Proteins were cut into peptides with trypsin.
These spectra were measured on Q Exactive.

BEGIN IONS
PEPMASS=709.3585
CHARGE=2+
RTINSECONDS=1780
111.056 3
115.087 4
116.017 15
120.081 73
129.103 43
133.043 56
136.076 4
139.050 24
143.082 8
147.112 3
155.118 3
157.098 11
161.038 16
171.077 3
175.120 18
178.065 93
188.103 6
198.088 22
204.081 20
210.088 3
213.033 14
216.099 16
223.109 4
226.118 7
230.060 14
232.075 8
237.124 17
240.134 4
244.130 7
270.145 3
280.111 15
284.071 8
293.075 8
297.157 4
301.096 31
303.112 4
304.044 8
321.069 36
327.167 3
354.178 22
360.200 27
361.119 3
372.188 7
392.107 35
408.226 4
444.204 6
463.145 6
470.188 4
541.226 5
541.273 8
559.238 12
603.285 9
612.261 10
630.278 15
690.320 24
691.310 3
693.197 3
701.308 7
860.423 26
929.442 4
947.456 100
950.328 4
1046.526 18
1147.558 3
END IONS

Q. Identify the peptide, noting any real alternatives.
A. GVNTVSGISGADNAR [99%]

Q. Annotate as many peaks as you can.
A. a2 129.103 | b2 157.098 | y1 175.120 | int(SGA-H2O) 198.088 | int(SGA) 216.099 | int(VSG-H2O) 226.118 | int(VSG) 244.130 | b4-H2O 354.178 | y3 360.200 | b4 372.188 | y6 603.285 | y7 690.320 | y9 860.423 | y10-H2O 929.442 | y10 947.456 | y11 1046.526

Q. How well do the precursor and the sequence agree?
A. Since the calculated m/z is 709.3551, the error works out to +4.7 ppm.

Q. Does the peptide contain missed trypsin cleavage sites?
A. It has none.